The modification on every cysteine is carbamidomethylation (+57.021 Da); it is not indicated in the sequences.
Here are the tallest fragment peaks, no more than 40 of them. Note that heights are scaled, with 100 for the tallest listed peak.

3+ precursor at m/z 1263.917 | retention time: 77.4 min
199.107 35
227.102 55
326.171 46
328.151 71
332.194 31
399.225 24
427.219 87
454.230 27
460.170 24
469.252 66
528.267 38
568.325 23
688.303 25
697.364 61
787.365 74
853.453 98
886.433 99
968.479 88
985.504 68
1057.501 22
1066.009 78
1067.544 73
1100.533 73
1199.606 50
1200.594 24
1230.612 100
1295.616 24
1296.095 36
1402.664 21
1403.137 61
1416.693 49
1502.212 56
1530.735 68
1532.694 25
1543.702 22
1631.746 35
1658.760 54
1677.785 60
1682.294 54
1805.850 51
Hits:
1. TPEVTCVVVDVSQ(deam)EDPEVQFNWYVDGVEVHNAK [90%]
Modifications: deamidation on Q13
Monoisotopic mass: 3788.7516 Da
Observed mass: 3788.729 Da
Ion assignments:
b2	199.107
int PE	227.102
int PEV	326.171
b3	328.151
y3	332.194
a4	399.225
b4	427.219
int PEVQ	454.230
y4	469.252
b5	528.267
y5	568.325
b6	688.303
y6	697.364
b7	787.365
y8	853.453
b8	886.433
y9	968.479
b9	985.504
y18-NH3^2+	1057.501
y18^2+	1066.009
y10	1067.544
b10	1100.533
b11	1199.606
y11	1230.612
y22^2+	1296.095
y24^2+	1403.137
y12	1416.693
y26^2+	1502.212
y13	1530.735
y28^2+	1631.746
y14	1677.785
y29^2+	1682.294
y15	1805.850

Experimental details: organism=Homo sapiens. The sample was digested using trypsin. Peptides were fragmented with HCD.